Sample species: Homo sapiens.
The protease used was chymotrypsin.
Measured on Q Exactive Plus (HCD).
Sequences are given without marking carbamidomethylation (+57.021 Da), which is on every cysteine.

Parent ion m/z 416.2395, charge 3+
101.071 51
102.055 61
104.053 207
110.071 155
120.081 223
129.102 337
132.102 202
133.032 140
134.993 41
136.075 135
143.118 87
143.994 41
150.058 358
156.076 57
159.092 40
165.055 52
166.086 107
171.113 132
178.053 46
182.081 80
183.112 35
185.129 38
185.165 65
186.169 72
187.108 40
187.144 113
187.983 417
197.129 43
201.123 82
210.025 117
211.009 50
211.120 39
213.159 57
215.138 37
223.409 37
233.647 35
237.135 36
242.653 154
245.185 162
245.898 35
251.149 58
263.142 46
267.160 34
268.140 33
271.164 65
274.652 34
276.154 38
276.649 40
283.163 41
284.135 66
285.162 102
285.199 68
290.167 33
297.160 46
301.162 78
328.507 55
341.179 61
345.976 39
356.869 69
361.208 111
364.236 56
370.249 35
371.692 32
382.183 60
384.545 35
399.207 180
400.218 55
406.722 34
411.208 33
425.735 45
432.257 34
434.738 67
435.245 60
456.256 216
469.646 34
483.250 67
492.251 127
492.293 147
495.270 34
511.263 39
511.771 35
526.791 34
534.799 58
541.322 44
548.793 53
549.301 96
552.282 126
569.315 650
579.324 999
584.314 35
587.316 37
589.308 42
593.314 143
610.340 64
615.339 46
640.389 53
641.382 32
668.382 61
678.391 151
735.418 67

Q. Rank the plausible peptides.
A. QRNLGVSGRIF (99%)

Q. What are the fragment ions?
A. a1 at 101.071, imm F at 120.081, y1 at 166.086, b2-H2O at 267.160, b2-NH3 at 268.140, b5-H2O(2+) at 276.154, b5-NH3(2+) at 276.649, b2 at 285.162, y5(2+) at 290.167, SGR internal at 301.162, b3-NH3 at 382.183, b3 at 399.207, b8(2+) at 406.722, y4 at 492.293, b4-NH3 at 495.270, a5 at 541.322, b5-NH3 at 552.282, b5 at 569.315, y5 at 579.324, a6 at 640.389, b6 at 668.382, y6 at 678.391, y7 at 735.418